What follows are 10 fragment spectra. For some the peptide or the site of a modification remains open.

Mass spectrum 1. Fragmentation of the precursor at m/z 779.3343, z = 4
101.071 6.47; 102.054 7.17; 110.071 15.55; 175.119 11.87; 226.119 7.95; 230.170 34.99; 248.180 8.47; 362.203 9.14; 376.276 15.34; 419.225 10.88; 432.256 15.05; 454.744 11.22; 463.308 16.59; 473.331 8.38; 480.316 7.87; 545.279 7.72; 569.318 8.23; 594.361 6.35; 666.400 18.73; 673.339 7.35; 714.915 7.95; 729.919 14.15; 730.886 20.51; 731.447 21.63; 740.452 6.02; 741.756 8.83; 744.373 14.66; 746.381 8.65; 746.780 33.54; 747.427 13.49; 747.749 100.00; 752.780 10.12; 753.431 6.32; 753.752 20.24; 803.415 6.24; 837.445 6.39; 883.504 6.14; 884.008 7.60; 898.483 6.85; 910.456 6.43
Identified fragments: 102.054 (imm(E)) | 110.071 (imm(H)) | 175.119 (y1) | 230.170 (intact tag) | 362.203 (b4^2) | 419.225 (b5^2) | 432.256 (y4) | 454.744 (b6^2) | 480.316 (b2) | 569.318 (y5) | 594.361 (b3) | 837.445 (b5) | 898.483 (y8)
Leading candidate: (+229.16)-LHNENAEM(+15.99)DS(+79.97)DSSSSGTETDLHGSLR (confidence 15%); alternatively (+229.16)-LHNENAEM(+15.99)DSDS(+79.97)SSSGTETDLHGSLR (confidence 15%); alternatively (+229.16)-LHNENAEM(+15.99)DSDSSS(+79.97)SGTETDLHGSLR (confidence 15%); alternatively (+229.16)-LHNENAEM(+15.99)DSDSSSS(+79.97)GTETDLHGSLR (confidence 15%); alternatively anything else (confidence 40%)
Localization is not certain.
Neutral mass: 3113.308 Da

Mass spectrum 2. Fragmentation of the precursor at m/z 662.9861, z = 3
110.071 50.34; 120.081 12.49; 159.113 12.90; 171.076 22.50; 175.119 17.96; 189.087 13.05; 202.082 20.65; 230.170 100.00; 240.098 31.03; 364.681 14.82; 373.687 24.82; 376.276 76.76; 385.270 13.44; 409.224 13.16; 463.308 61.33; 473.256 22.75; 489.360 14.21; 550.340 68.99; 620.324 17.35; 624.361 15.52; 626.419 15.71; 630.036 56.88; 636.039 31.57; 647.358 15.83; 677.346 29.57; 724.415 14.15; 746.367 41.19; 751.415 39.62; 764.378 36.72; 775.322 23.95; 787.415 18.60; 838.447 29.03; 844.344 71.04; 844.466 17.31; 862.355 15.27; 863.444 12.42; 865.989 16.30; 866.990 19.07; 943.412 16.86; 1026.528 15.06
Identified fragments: 120.081 (imm(F)) | 171.076 (int(ST-H2O)) | 189.087 (int(ST)) | 202.082 (int(SN)) | 230.170 (intact tag) | 376.276 (y1) | 463.308 (y2) | 473.256 (b3-H3PO4) | 550.340 (y3) | 620.324 (b4-H3PO4) | 647.358 (y4-NH3) | 677.346 (b5-H3PO4) | 751.415 (y5) | 764.378 (b6-H3PO4) | 775.322 (b5) | 838.447 (y6) | 844.344 (b6-H2O) | 862.355 (b6) | 863.444 (b7-H3PO4) | 943.412 (b7-H2O) | 1026.528 (y8)
Leading candidate: (+229.16)-SSS(+79.97)FGSVSTSSNSSK(+229.16) (confidence 45%); alternatively (+229.16)-SS(+79.97)SFGSVSTSSNSSK(+229.16) (confidence 40%); alternatively (+229.16)-S(+79.97)SSFGSVSTSSNSSK(+229.16) (confidence 15%)
Localization is not certain.
Neutral mass: 1985.936 Da

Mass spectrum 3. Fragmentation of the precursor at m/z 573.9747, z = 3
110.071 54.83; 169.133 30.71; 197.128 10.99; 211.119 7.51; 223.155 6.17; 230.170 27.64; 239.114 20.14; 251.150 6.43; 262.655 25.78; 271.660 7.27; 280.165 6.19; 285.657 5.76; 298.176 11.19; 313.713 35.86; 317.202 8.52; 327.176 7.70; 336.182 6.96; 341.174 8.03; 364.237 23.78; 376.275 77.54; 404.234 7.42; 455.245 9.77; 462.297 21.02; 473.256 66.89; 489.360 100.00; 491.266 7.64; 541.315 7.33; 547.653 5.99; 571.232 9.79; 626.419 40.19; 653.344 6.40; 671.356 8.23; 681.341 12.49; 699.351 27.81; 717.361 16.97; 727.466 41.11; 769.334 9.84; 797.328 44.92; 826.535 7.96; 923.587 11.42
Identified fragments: 110.071 (imm(H)) | 169.133 (int(PV-CO)) | 197.128 (int(PV)) | 211.119 (int(TH-CO)) | 223.155 (int(HL-CO)) | 230.170 (intact tag) | 239.114 (int(TH)) | 251.150 (int(HL)) | 280.165 (int(PVT-H2O)) | 298.176 (int(PVT)) | 313.713 (y3^2) | 317.202 (b1) | 364.237 (y4^2) | 376.275 (y1) | 404.234 (b2) | 462.297 (y6^2) | 473.256 (b3-H3PO4) | 489.360 (y2) | 541.315 (precursor-H3PO4^3) | 571.232 (b3) | 626.419 (y3) | 699.351 (b5-H3PO4) | 727.466 (y4) | 769.334 (a5) | 797.328 (b5) | 826.535 (y5) | 923.587 (y6)
Leading candidate: (+229.16)-SSS(+79.97)PEPVTHLK(+229.16) (confidence 98%)
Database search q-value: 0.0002
Neutral mass: 1718.902 Da
Residues whose order the peaks leave open: P4-E5

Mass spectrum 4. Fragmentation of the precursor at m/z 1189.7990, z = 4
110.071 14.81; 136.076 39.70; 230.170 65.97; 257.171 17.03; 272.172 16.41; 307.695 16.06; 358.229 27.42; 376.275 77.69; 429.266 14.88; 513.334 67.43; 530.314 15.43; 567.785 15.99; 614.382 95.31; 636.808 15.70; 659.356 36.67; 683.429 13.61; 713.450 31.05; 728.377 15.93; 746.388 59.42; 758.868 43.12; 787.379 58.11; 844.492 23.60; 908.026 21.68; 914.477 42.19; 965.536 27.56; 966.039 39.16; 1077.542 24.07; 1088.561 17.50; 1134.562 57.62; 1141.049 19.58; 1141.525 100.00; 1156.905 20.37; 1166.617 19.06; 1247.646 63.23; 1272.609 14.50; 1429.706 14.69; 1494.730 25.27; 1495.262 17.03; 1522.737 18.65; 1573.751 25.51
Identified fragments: 110.071 (imm(H)) | 136.076 (imm(Y)) | 230.170 (intact tag) | 257.171 (y2^2) | 307.695 (y3^2) | 358.229 (b1) | 376.275 (y1) | 429.266 (b2) | 513.334 (y2) | 530.314 (b3) | 614.382 (y3) | 636.808 (y9-H3PO4^2) | 659.356 (b4) | 683.429 (int(PLK(+229.16)D)) | 713.450 (y4) | 728.377 (b5-H2O) | 746.388 (b5) | 758.868 (y11-H3PO4^2) | 787.379 (y12-H3PO4^2) | 844.492 (y5) | 908.026 (b13^2) | 914.477 (b7) | 965.536 (b14^2) | 966.039 (b14^2 13C) | 1077.542 (b8) | 1088.561 (y7) | 1134.562 (b9) | 1247.646 (b10) | 1272.609 (y9-H3PO4) | 1429.706 (b23-H3PO4^2) | 1522.737 (b25-H3PO4^2) | 1573.751 (y12-H3PO4)
Leading candidate: (+229.16)-QATESPAYGIPLK(+229.16)DGS(+79.97)EQTDEEAEGPFS(+79.97)DDEMVTHK(+229.16) (confidence 65%); alternatively (+229.16)-QATESPAYGIPLK(+229.16)DGSEQT(+79.97)DEEAEGPFS(+79.97)DDEMVTHK(+229.16) (confidence 30%)
Localization is not certain.
Neutral mass: 4755.167 Da

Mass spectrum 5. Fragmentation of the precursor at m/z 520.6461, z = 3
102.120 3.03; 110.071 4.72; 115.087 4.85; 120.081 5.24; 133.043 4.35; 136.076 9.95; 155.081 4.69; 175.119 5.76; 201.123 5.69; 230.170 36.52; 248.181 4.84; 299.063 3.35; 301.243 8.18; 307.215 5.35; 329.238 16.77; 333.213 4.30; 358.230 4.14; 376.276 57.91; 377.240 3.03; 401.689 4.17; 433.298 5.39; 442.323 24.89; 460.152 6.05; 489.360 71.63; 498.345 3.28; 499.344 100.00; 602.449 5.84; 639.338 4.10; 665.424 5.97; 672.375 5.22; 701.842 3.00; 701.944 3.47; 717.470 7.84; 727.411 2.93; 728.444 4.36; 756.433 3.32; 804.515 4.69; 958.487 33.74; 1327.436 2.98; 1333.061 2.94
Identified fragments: 133.043 (imm(C(cam))) | 155.081 (int(GP)) | 230.170 (intact tag) | 301.243 (a1) | 329.238 (b1) | 376.276 (y1) | 442.323 (b2) | 460.152 (int(PC(+57.02)SD)) | 489.360 (y2) | 499.344 (b3) | 602.449 (y3) | 717.470 (y4) | 756.433 (b5) | 958.487 (b7)
Leading candidate: (+229.16)-VLGPC(+57.02)SDILK(+229.16) (confidence 99%)
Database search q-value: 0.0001
Neutral mass: 1558.916 Da
Residues whose order the peaks leave open: P4-C5

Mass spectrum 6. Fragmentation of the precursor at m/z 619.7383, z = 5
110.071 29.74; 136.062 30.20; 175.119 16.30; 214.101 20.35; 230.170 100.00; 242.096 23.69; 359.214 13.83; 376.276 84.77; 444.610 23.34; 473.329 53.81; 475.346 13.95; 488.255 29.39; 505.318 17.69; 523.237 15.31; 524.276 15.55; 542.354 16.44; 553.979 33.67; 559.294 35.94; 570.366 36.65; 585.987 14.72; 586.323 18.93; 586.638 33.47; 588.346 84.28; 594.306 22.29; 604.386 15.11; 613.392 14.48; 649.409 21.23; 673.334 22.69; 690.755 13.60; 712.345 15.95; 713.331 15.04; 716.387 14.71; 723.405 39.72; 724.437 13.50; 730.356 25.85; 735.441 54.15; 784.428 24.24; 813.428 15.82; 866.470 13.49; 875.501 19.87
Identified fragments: 230.170 (intact tag) | 359.214 (b1) | 376.276 (y1) | 475.346 (y2) | 488.255 (b2) | 559.294 (b3) | 649.409 (y4) | 673.334 (b4) | 712.345 (b5-H2O) | 713.331 (b5-NH3) | 730.356 (b5) | 735.441 (y10-H3PO4^2) | 784.428 (y10^2) | 875.501 (y6)
Leading candidate: (+229.16)-EEANGPTNQK(+229.16)PAK(+229.16)S(+79.97)PESSVK(+229.16) (confidence 99%)
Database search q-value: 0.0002
Neutral mass: 3093.655 Da
Residues whose order the peaks leave open: P6-K10, P11-S14, P15-E16

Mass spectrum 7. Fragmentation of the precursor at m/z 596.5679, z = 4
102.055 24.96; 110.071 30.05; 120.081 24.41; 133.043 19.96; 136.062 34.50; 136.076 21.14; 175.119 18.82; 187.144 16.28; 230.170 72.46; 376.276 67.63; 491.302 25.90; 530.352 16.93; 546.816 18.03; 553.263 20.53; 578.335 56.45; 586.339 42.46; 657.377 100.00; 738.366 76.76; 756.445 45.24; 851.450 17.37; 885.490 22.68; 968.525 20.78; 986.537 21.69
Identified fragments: 102.055 (imm(E)) | 133.043 (imm(C(cam))) | 230.170 (intact tag) | 376.276 (y1) | 491.302 (y2) | 578.335 (y3) | 586.339 (b3) | 657.377 (b4) | 738.366 (y4) | 756.445 (b5) | 851.450 (y5) | 885.490 (b6) | 968.525 (b7-H2O) | 986.537 (b7)
Leading candidate: (+229.16)-NLEAVETLGSTSTIC(+57.02)SDK(+229.16) (confidence 99%)
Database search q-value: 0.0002
Neutral mass: 2382.242 Da
Residues whose order the peaks leave open: N1-E3, L8-T13

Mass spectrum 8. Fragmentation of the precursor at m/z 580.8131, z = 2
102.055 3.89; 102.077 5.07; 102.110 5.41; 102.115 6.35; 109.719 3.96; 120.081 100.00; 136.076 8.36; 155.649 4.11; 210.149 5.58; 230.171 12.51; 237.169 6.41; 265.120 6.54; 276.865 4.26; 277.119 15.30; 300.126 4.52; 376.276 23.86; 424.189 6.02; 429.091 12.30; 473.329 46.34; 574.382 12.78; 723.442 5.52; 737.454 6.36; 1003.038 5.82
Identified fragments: 230.171 (intact tag) | 376.276 (y1) | 473.329 (y2)
Leading candidate: (+42.01)-MSAQDIPK(+229.16) (confidence 90%)
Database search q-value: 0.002
Neutral mass: 1159.612 Da
Residues whose order the peaks leave open: M1-I6

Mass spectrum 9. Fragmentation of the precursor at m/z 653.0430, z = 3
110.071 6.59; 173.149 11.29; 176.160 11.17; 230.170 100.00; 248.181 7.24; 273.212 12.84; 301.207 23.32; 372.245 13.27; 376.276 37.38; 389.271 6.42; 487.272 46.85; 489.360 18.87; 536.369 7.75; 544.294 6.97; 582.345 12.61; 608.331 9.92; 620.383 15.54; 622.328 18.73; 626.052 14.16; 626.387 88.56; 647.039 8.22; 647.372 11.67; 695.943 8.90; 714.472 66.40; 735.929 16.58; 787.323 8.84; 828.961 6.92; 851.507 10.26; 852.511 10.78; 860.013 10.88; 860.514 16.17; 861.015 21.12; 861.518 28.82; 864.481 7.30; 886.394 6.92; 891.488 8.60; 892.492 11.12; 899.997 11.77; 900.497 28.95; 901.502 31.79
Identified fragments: 230.170 (intact tag) | 273.212 (a1) | 301.207 (b1) | 372.245 (b2) | 376.276 (y1) | 487.272 (b3) | 489.360 (y2) | 536.369 (y5^2) | 544.294 (b4) | 620.383 (precursor-H3PO4^3) | 622.328 (b7^2) | 647.039 (precursor-H2O^3) | 647.372 (precursor-NH3^3) | 714.472 (y4) | 735.929 (y8^2) | 787.323 (b5) | 828.961 (y10^2) | 886.394 (b6)
Leading candidate: (+229.16)-AADGY(+79.97)VK(+229.16)PQIK(+229.16) (confidence 99%)
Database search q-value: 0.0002
Neutral mass: 1956.107 Da
Residues whose order the peaks leave open: P8-Q9

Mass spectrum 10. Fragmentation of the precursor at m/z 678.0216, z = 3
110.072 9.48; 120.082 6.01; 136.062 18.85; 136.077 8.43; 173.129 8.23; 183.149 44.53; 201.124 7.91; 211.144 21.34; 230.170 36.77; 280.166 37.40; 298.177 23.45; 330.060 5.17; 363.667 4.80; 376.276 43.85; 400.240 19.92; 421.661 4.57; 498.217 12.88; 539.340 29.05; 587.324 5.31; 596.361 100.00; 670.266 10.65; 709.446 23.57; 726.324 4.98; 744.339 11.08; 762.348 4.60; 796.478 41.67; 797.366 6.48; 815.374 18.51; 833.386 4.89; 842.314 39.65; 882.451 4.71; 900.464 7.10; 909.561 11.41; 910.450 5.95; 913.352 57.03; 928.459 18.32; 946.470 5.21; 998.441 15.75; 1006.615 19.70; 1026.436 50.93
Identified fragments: 136.077 (imm(Y)) | 173.129 (int(LS-CO)) | 183.149 (int(LP-CO)) | 201.124 (int(LS)) | 211.144 (int(LP)) | 230.170 (intact tag) | 280.166 (int(PLS-H2O)) | 298.177 (int(PLS)) | 376.276 (y1) | 400.240 (b2-H3PO4) | 498.217 (b2) | 539.340 (y2) | 596.361 (y3) | 670.266 (b4) | 709.446 (y4) | 744.339 (b6-H3PO4) | 796.478 (y5) | 815.374 (b7-H3PO4) | 842.314 (b6) | 909.561 (y6) | 913.352 (b7) | 928.459 (b8-H3PO4) | 998.441 (a8) | 1006.615 (y7) | 1026.436 (b8)
Leading candidate: (+229.16)-S(+79.97)TGDGDALPLSLGYK(+229.16) (confidence 65%); alternatively (+229.16)-ST(+79.97)GDGDALPLSLGYK(+229.16) (confidence 35%)
Localization is not certain.
Neutral mass: 2031.043 Da

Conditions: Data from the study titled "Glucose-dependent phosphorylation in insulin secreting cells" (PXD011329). The sample was prepared from Rattus norvegicus. Proteins were digested with trypsin. What were the spectra measured on? LTQ Orbitrap Elite.